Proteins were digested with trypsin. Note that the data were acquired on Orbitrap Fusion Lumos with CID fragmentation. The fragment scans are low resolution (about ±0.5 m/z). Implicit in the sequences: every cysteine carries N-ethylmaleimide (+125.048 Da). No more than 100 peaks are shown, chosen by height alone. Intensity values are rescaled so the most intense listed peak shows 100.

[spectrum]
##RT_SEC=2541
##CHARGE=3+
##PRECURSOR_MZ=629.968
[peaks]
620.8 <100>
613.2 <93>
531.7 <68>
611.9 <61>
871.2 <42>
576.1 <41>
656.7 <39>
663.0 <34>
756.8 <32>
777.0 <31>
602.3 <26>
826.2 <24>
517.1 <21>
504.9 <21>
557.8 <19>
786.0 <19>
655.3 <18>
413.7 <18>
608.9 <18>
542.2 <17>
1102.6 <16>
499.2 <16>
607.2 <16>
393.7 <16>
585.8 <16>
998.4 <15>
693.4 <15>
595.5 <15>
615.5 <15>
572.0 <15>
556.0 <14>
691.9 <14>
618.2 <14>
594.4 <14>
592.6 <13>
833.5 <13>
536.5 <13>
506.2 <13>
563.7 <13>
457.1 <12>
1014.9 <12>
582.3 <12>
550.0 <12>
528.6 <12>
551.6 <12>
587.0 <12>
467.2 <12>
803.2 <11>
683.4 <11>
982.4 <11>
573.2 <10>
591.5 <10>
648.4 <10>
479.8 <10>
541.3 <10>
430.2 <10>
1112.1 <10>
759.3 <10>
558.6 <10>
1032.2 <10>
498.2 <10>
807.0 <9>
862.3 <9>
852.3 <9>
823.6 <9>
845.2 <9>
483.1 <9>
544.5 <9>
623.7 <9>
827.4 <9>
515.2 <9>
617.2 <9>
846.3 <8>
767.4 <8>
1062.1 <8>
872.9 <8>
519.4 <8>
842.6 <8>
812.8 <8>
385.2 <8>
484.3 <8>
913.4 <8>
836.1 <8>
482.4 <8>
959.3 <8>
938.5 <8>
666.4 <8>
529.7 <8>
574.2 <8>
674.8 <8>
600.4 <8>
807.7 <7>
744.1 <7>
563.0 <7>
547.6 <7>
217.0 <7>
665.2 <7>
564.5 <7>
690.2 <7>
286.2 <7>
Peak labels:
- y5, 504.9
- y6, 576.1
- y7, 663.0
- y8, 826.2
- y8++, 413.7
- y10++, 551.6
- y11++, 617.2
- b5, 542.2
- b6, 655.3
- b7++, 393.7
- b8++, 467.2
- b9++, 531.7
- b10++, 613.2
- b11++, 656.7
- b13++, 756.8
- b15++, 836.1
- b16++, 871.2
- y8 isotope, 827.4
Hits:
#1 RAGEQLMFEYSAETGAK | 0.99
Modified residues: none
Theoretical neutral mass: 1886.8833 Da
Matched intensity: 32%
Bond coverage: 11 of 16
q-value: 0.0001
Measured neutral mass: 1886.882 Da